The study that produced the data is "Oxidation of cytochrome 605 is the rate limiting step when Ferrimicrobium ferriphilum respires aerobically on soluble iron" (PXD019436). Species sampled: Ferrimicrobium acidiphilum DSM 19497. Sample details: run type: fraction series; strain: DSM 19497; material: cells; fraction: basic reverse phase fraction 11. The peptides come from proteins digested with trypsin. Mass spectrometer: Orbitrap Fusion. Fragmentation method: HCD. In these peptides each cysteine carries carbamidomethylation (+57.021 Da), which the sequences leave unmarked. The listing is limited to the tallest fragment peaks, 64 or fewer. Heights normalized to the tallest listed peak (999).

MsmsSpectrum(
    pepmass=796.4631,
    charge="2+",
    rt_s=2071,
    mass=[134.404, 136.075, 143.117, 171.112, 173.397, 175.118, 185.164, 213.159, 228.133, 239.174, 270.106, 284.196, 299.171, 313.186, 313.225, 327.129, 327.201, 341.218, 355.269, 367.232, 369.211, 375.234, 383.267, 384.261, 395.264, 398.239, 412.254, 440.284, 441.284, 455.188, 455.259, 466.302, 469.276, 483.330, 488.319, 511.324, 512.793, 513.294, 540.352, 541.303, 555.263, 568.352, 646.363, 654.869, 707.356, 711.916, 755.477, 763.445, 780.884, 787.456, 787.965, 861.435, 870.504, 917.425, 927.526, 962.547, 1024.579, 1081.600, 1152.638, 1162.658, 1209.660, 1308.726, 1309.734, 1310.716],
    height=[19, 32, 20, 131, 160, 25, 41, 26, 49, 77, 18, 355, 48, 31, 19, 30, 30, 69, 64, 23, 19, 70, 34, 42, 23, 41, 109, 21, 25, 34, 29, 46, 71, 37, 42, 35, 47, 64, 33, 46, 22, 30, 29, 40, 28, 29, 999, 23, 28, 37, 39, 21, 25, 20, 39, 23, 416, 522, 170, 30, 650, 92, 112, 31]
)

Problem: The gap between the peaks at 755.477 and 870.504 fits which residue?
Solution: The difference is 115.027, which corresponds to aspartate (D), residue mass 115.027.

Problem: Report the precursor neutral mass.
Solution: The m/z less the proton mass (1.00728), all multiplied by 2, is 1590.912 Da.

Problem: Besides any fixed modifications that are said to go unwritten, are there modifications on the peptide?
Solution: No reportable modification.

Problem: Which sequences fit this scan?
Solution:
  VALVGAGPGDPGLITVR [99%]

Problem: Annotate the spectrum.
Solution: {"143.117": "a2+", "171.112": "b2+", "175.118": "y1+", "185.164": "int. LV-CO", "213.159": "int. LV", "228.133": "int. VGA", "270.106": "int. PGD", "284.196": "b3+", "327.129": "int. GPGD", "341.218": "int. ALVG", "355.269": "a4+", "375.234": "y3+", "383.267": "b4+", "440.284": "b5+", "455.259": "y9-H2O++", "483.330": "a6+", "488.319": "y4+", "511.324": "b6+", "512.793": "y10++", "541.303": "y11++", "654.869": "y14++", "755.477": "y7+", "787.456": "precursor-H2O++", "870.504": "y8+", "927.526": "y9+", "1024.579": "y10+", "1081.600": "y11+", "1152.638": "y12+", "1209.660": "y13+", "1308.726": "y14+", "1309.734": "y14+ isotope"}